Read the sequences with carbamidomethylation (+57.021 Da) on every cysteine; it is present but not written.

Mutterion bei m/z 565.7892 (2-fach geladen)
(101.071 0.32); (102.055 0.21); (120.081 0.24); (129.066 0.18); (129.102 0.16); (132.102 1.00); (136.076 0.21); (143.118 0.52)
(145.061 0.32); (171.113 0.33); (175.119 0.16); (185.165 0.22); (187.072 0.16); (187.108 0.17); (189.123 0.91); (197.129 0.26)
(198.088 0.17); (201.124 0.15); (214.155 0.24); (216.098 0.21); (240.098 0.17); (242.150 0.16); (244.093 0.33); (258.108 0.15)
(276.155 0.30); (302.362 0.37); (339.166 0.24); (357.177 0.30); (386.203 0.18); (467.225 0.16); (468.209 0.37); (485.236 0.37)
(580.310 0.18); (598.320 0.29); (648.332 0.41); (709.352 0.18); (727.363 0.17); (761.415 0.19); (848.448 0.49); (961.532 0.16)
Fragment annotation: 132.102 [y1]; 189.123 [y2]; 276.155 [y3]; 242.150 [b2]; 485.236 [b4]; 598.320 [b5]; 727.363 [b6]; 171.113 [y2-H2O]; 386.203 [y4-H2O]; 339.166 [b3-NH3]; 467.225 [b4-H2O]; 468.209 [b4-NH3]; 580.310 [b5-H2O]; 709.352 [b6-H2O]; 101.071 [a1]; 214.155 [a2]; 145.061 [SG internal]; 198.088 [QS-H2O internal]; 216.098 [QS internal]; 240.098 [EQ-H2O internal]; 244.093 [NE internal]; 258.108 [EQ internal]; 357.177 [INE internal]; 102.055 [imm E]
Candidate sequences:
#1 QINELEQSGL, confident
Modified residues: none
Chemical formula: C47H79N13O19
Explained intensity: 64%
Bond coverage: 7 of 9
Order not fixed by the main ion series: Q1-I2, N3-E4

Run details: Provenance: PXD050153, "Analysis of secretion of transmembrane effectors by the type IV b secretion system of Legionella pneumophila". The sample was prepared from Legionella pneumophila. Enzyme: trypsin. Instrument = Q Exactive; fragmentation = HCD.